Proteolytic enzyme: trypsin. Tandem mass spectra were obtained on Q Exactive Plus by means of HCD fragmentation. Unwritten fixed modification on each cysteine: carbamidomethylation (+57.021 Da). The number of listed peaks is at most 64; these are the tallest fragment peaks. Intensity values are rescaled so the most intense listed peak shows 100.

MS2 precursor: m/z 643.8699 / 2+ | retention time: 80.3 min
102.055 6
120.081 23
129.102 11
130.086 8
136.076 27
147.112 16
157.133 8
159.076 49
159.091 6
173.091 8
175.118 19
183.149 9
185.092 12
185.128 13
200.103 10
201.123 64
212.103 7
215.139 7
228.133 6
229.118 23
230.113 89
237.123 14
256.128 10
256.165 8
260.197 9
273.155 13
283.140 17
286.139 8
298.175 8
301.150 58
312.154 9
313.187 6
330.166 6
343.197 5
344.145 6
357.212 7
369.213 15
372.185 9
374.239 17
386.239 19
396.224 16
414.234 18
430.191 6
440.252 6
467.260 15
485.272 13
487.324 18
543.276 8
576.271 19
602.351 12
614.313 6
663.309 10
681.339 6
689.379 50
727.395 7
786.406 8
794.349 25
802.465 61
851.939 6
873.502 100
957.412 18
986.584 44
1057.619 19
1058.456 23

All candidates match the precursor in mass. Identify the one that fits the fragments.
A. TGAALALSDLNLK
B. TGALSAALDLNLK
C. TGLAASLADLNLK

A, sequence TGAALALSDLNLK. Ion matches (b and y): 15 for A, 9 for B and 9 for C.

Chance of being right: 99%
Fragment matches: y1-H2O (129.102), y1-NH3 (130.086), y1 (147.112), int(AL-CO) (157.133), b2 (159.076), int(AL) (185.128), int(GAA) (200.103), int(LS) (201.123), b3-H2O (212.103), int(LN) (228.133), b3 (230.113), int(AAL) (256.165), y2 (260.197), a4 (273.155), b4-H2O (283.140), b4 (301.150), int(GAAL) (313.187), y3-NH3 (357.212), y3 (374.239), a5 (386.239), b5-H2O (396.224), b5 (414.234), int(SDLN) (430.191), b6-H2O (467.260), b6 (485.272), y4 (487.324), y5 (602.351), y6 (689.379), y7 (802.465), y8 (873.502), y9 (986.584), y10 (1057.619)
Further peaks fit a co-eluting peptide: DITYMEEVMR/2 at m/z 643.79, with y1 (175.118), b2 (229.118), b3 (330.166), y5 (663.309), y6 (794.349), y7 (957.412), y8 (1058.456)